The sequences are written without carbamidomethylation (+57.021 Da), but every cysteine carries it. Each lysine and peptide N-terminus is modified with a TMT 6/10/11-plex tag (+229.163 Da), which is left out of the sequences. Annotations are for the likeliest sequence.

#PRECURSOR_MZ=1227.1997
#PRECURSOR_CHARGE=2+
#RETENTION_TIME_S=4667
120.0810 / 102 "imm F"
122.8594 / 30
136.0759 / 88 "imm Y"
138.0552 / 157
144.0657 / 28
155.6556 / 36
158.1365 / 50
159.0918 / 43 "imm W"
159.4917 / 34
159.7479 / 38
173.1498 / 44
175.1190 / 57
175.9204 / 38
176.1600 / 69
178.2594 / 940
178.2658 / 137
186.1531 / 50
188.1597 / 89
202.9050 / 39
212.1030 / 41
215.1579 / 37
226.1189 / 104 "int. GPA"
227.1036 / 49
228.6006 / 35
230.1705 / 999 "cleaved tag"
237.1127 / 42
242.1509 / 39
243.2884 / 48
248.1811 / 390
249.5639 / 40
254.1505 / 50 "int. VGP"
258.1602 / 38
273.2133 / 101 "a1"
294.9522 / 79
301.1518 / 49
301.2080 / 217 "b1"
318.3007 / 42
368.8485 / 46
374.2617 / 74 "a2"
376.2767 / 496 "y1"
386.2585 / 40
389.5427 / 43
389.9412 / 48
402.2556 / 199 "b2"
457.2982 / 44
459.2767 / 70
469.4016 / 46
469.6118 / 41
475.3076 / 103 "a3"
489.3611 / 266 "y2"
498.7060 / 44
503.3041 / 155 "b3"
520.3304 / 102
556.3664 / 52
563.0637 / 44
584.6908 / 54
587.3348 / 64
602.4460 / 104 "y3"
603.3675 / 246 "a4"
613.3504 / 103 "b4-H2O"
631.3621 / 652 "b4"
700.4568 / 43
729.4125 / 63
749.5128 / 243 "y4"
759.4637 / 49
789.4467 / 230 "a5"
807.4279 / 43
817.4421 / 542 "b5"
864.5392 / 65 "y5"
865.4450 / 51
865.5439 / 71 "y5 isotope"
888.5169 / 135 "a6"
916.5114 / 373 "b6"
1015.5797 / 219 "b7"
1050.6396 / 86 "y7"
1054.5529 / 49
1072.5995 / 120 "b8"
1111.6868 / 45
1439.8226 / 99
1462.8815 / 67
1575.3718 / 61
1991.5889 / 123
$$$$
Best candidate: ATTQWVVGPAYSVDFLIK - 0.99
Matched intensity: 60% | Bond coverage: 14 of 17 | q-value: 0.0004 | Precursor neutral mass: 2452.385 Da | Order not shown by the fragments: P9-Y11, S12-V13

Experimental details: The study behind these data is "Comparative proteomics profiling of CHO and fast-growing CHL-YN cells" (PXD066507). Sample origin: Cricetulus griseus. The study compares the proteomes of antibody-producing Chinese hamster lung (CHL-YN) cells, antibody-producing CHO-K1 cells and Chinese hamster lung tissue. The aim is to find which features of the fast-growing CHL-YN host come from the tissue and which are unique to the cell line. Biological triplicates of each group were TMT10plex-labelled, pooled and fractionated into 24 fractions, so each run holds all groups. Proteins were digested with trypsin. For these measurements the instrument was Orbitrap Fusion Lumos and fragmentation was done by HCD.